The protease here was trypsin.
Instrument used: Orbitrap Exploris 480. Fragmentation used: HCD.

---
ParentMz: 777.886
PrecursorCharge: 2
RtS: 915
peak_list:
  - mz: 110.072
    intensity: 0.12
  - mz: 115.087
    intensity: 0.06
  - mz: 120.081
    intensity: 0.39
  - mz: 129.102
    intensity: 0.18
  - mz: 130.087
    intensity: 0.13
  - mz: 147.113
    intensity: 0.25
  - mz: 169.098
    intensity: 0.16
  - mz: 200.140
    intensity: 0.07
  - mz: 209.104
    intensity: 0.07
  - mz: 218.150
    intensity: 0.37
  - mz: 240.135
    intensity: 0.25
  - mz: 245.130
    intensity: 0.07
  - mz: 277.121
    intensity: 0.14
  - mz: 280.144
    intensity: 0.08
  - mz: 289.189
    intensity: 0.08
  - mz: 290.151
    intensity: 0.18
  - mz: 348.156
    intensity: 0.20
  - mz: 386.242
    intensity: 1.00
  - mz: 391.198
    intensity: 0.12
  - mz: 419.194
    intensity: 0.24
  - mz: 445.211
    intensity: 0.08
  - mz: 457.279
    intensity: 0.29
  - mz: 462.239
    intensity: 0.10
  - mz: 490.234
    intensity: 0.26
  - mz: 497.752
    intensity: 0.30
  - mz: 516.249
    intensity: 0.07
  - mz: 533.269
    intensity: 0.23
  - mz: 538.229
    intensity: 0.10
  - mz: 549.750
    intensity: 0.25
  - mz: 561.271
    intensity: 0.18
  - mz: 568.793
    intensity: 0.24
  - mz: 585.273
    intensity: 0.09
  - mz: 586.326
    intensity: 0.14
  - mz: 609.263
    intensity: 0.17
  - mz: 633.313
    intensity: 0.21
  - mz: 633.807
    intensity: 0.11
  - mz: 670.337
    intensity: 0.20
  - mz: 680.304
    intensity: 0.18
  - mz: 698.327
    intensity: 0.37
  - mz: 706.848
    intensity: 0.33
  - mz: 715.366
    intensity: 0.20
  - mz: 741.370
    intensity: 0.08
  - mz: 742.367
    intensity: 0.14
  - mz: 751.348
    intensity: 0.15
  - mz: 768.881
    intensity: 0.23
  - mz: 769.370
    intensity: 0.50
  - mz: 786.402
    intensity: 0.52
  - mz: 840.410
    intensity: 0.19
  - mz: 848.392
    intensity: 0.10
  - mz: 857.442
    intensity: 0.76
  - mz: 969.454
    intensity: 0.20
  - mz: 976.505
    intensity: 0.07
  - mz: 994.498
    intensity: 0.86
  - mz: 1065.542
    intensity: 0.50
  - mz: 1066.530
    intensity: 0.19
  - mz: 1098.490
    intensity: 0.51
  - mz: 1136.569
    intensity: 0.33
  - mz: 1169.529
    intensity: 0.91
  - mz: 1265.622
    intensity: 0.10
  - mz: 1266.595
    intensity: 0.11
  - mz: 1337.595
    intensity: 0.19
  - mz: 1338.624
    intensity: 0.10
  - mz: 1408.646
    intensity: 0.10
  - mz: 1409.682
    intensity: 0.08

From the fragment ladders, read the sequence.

The neutral mass of the precursor (m/z 777.886, 2+) is 1553.757 Da.

y series | from C-terminus | start H2O + H+ (19.018):
y1 147.113: +128.095 = K
y2 218.150: +71.037 = A
y3 289.189: +71.039 = A
y4 386.242: +97.053 = P
y5 457.279: +71.037 = A
y6 586.326: +129.047 = E
y7 715.366: +129.040 = E
y8 786.402: +71.036 = A
y9 857.442: +71.040 = A
y10 994.498: +137.056 = H
y11 1065.542: +71.044 = A
y12 1136.569: +71.027 = A
y13 1265.622: +129.053 = E
Remainder from the last y ion to MH+: 289.14 = an unread stretch

For the b series, read from the N-terminus and start from a proton (1.007):
b ion 290.151: +289.144 = an unread stretch
b ion 419.194: +129.043 = E
b ion 490.234: +71.040 = A
b ion 561.271: +71.037 = A
b ion 698.327: +137.056 = H
b ion 769.370: +71.043 = A
b ion 840.410: +71.040 = A
b ion 969.454: +129.044 = E
b ion 1098.490: +129.036 = E
b ion 1169.529: +71.039 = A
b ion 1266.595: +97.066 = P
From the last b ion to the whole peptide (MH+ - H2O): 270.16 = a gap that fits N + R (order open)

Together the steps give [gap 289.144]EAAHAAEEAPAAK, with each open stretch written as its mass.

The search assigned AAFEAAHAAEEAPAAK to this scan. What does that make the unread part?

AAF accounts for the 289.144 gap (calc. 289.143).
The peptide's calculated mass is 1553.747 Da.

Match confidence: secure
Annotated peaks: 110.072 imm H; 115.087 a2; 120.081 imm F; 129.102 y1-H2O; 130.087 y1-NH3; 147.113 y1; 169.098 internal AP; 200.140 y2-H2O; 209.104 internal AH; 218.150 y2; 240.135 internal APA; 277.121 internal FE; 280.144 internal AAH; 289.189 y3; 290.151 b3; 348.156 internal AFE; 386.242 y4; 391.198 a4; 419.194 b4; 457.279 y5; 462.239 a5; 490.234 b5; 497.752 y10++; 533.269 y11++; 549.750 b11++; 561.271 b6; 568.793 y12++; 585.273 b12++; 586.326 y6; 633.313 y13++; 633.807 b13++; 670.337 a7; 698.327 b7; 706.848 y14++; 715.366 y7; 741.370 a8; 742.367 y15++; 751.348 b8-H2O; 768.881 prec-H2O++; 769.370 b8; 786.402 y8; 840.410 b9; 857.442 y9; 969.454 b10; 976.505 y10-H2O; 994.498 y10; 1065.542 y11; 1098.490 b11; 1136.569 y12; 1169.529 b12; 1265.622 y13; 1266.595 b13; 1408.646 b15